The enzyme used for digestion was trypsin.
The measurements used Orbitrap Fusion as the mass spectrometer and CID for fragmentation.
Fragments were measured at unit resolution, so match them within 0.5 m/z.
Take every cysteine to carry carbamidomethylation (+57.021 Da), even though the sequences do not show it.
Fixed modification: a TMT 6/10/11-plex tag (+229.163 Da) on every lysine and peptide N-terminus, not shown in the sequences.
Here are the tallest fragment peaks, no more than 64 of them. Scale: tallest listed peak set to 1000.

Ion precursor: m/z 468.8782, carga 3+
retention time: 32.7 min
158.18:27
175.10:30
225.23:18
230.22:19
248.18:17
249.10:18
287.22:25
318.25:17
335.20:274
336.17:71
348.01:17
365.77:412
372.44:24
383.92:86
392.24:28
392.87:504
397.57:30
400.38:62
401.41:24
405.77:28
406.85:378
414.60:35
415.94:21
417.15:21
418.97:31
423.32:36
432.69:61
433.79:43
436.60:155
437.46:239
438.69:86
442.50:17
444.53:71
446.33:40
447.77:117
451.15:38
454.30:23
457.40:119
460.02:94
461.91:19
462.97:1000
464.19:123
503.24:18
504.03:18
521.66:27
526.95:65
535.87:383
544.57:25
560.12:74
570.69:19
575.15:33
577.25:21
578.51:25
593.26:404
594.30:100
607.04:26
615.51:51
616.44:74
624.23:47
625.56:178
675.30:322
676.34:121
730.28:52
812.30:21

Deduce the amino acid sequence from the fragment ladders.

From precursor m/z 468.8782 and charge 3+, the neutral mass comes to 1403.613 Da.

Take water plus a proton (19.018) as the start and read the y series from the C-terminus:
y1 175.10: +156.08 = R
y2 335.20: +160.10 = C(+57.02)
y3 464.19: +128.99 = E
y4 593.26: +129.07 = E
y5 730.28: +137.02 = H
Whole peptide (MH+) minus the last y ion: 674.34 = a gap of unknown composition

From a start of one proton (1.007), the b ions read from the N-terminal end:
b1 287.22: +286.21 = G with the terminal +229.16
b2 400.38: +113.16 = L/I
b4 675.30: +274.92 = a gap that may be C(+57.02) + D, or F + Q, or M(+15.99) + Q (this step gives no order)

These singly charged ions give only part of the sequence: GL<274.92>HEECR. Mass does not tell L from I, so L stands for either.

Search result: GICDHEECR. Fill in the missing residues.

274.92 Da is C(cam)D, whose residues add up to 275.058.
Its calculated mass is 1403.612 Da, and the precursor gives 1403.613.

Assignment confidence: 99%
Identified fragments: [(175.10, "y1"), (287.22, "b1"), (335.20, "y2"), (365.77, "y5^2+"), (400.38, "b2"), (401.41, "b2 isotope"), (406.85, "b5^2+"), (423.32, "y6^2+"), (462.97, "prec-18^3+"), (464.19, "y3"), (535.87, "b7^2+"), (593.26, "y4"), (594.30, "y4 isotope"), (675.30, "b4"), (676.34, "b4 isotope"), (730.28, "y5")]